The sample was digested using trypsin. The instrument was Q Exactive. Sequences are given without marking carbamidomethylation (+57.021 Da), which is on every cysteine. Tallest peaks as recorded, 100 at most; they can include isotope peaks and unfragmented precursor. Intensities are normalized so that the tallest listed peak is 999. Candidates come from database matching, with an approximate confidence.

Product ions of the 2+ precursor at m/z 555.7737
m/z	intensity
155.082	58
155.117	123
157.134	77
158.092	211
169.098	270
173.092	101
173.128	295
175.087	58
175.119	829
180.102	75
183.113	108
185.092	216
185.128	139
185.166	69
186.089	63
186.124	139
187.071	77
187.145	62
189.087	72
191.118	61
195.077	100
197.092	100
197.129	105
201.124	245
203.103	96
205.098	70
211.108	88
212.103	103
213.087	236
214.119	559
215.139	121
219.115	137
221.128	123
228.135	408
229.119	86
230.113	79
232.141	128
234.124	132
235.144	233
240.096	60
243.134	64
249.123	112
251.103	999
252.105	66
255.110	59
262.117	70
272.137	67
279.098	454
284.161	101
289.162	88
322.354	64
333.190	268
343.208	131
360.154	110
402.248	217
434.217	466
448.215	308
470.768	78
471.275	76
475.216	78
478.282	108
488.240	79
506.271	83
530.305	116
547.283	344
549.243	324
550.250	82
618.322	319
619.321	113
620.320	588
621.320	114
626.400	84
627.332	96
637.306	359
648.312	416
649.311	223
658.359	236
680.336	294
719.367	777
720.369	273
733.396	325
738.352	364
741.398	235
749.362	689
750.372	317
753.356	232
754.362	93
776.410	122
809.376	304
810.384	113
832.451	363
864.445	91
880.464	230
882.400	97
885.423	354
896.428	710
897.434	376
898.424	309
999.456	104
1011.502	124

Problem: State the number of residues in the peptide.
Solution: 10 residues in total.

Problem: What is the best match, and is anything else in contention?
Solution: {"DYLTAVSEGR": "secure"}

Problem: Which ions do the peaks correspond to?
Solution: 158.092 [y1-NH3], 175.119 [y1], 232.141 [y2], 251.103 [a2], 252.105 [a2 iso1], 279.098 [b2], 448.215 [y4], 475.216 [b4-H2O], 547.283 [y5], 618.322 [y6], 619.321 [y6 iso1], 719.367 [y7], 720.369 [y7 iso1], 832.451 [y8]